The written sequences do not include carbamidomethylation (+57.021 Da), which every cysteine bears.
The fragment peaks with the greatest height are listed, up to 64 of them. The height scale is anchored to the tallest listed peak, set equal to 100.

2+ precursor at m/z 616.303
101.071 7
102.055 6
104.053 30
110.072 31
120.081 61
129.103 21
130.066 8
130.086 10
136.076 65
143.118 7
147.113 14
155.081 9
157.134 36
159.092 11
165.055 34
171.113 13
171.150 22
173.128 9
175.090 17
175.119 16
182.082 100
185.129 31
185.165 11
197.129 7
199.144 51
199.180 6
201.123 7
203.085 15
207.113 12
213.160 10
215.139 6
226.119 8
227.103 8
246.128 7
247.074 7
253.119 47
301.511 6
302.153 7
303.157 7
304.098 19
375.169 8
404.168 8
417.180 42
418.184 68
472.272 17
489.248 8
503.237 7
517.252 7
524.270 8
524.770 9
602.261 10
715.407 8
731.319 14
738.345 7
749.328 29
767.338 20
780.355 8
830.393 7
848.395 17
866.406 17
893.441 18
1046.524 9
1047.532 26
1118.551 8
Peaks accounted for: Imm-M = 104.05; Imm-F = 120.08; Imm-Y = 136.08; a2 = 175.09; y1 = 182.08; b2 = 203.09; a3 = 246.13; y2 = 253.12; b7-H2O = 602.26; b8-H2O = 749.33; b8 = 767.34; b9-H2O = 848.40; b9 = 866.41
Putative peptide: MAAGTSTFVLAY 90%
Chemical formula: C56H86N12O17S
Intensity explained: 37%
Cleavages seen: 5 of 11
Neutral mass: 1230.591 Da
Order not shown by the fragments: M1-A2, A3-F8

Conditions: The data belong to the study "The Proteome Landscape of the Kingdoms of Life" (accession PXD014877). A survey of the proteomes of about 100 taxonomically diverse organisms from all kingdoms of life (bacteria, archaea, protists, fungi, plants, animals), measured with one standardized workflow using a microstructured chromatography column. Eukaryotic digests were split into 8 high-pH reversed-phase fractions, while prokaryotes were measured as single runs. The data are used to compare proteome composition across species and to train peptide property prediction. Automated in-StageTip (PreOmics iST) lysis, reduction and alkylation at 95 °C, trypsin/LysC digestion; eukaryotic peptides fractionated into 8 high-pH reversed-phase fractions; nanoLC on uPAC micropillar columns, label-free DDA on Q Exactive HF-X. Conditions of this sample: organism: Gallus gallus; fraction: high-pH fraction 7. The proteins were cleaved with trypsin. Fragmentation used: HCD.